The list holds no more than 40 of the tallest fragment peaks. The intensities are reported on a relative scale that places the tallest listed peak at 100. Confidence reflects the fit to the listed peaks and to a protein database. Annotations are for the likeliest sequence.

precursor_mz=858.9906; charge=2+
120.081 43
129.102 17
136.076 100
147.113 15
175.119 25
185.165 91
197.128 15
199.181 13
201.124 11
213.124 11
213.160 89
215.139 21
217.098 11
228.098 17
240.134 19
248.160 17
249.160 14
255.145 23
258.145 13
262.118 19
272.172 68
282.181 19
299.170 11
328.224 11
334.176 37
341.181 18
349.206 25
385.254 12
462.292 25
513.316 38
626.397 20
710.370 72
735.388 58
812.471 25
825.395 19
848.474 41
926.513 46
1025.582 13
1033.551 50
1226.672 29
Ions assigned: {"y1 +K": 147.113, "y2 +T": 248.160, "y3 +T": 349.206, "y4 +L": 462.292, "y7 +GSE": 735.388, "y8 +I": 848.474, "y10 +GQ": 1033.551, "b2 +VL": 213.160, "y1-H2O": 129.102, "a2": 185.165, "int. GSL-H2O": 240.134, "int. GSL": 258.145, "int. LGQ": 299.170, "int. LIT": 328.224}
Interpretation: VLITGSLGQIGSELTTK [0.99]
PTMs: none | Theoretical neutral mass: 1715.9669 Da | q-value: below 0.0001 | From protein: 3-beta hydroxysteroid dehydrogenase/isomerase family protein (BG04_3850, A0A0B6A6U8) | Position in protein: 4-20 | Protein's organism: Priestia megaterium
Probable second peptide in the scan: FNTESNVNWLGAIPR (2+, m/z 859.44): y1 175.119, b2 262.118, y2 272.172, y3 385.254, y5 513.316, y6 626.397, y9 1025.582

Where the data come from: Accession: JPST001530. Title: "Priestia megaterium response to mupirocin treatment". The sample is from Priestia megaterium NBRC 15308 = ATCC 14581. Sample details: strain: NBRC 15308 (ATCC 14581). Protease used: trypsin. The instrument was Q Exactive.